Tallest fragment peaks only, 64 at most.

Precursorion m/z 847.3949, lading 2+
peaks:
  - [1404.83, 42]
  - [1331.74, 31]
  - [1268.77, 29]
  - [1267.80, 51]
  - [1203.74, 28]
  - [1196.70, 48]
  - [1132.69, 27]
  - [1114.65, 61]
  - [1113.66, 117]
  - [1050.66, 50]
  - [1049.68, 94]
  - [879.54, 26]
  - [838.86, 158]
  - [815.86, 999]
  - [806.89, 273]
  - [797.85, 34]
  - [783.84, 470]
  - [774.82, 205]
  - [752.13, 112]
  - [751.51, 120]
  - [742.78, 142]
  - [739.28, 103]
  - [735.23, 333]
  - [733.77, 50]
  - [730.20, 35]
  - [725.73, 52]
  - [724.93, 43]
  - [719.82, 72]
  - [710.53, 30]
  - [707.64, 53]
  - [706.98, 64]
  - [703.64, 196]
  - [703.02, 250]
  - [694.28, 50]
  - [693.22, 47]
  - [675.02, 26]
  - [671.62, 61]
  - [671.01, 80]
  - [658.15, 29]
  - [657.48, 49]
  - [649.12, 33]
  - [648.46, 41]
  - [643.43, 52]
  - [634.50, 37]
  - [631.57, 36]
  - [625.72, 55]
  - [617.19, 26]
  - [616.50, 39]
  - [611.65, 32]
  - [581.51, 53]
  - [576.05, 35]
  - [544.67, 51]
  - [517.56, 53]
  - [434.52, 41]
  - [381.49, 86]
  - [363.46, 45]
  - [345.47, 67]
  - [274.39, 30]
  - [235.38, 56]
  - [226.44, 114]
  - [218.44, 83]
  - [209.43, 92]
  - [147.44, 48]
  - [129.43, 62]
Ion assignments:
129.43: y1-H2O
147.44: y1
209.43: b2-NH3
218.44: y2
226.44: b2
345.47: b3-H2O
381.49: y3
434.52: b4
544.67: y4
581.51: b5
631.57: y5
735.23: y12++
739.28: b12++
774.82: b13++ or y13-H2O++
783.84: y13++
815.86: b7
838.86: precursor-H2O++
879.54: y7
1113.66: y9
1114.65: y9 M+1
1132.69: b10-H2O
1331.74: y11
Hits:
1) KPHAM(ox)PHTM(ox)SYYAK (0.99)
Modified residues: oxidation on M5 and oxidation on M9
Elemental formula: C75H112N20O21S2
Theoretical neutral mass: 1692.7752 Da
Intensity explained: 54%
Bond coverage: 11 of 13
Source protein: Phosphate carrier, putative (TGME49_278990, A0A125YTR3)
Protein positions: 175-188
Species: Toxoplasma gondii
Observed mass: 1692.775 Da
Stretches of unproven order: P6-H7, T8-M9

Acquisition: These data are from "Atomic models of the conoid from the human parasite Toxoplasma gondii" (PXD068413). Organism(s): Toxoplasma gondii. For digestion, trypsin was used. Instrument: Orbitrap Eclipse. Fragment tolerance: 0.5 m/z.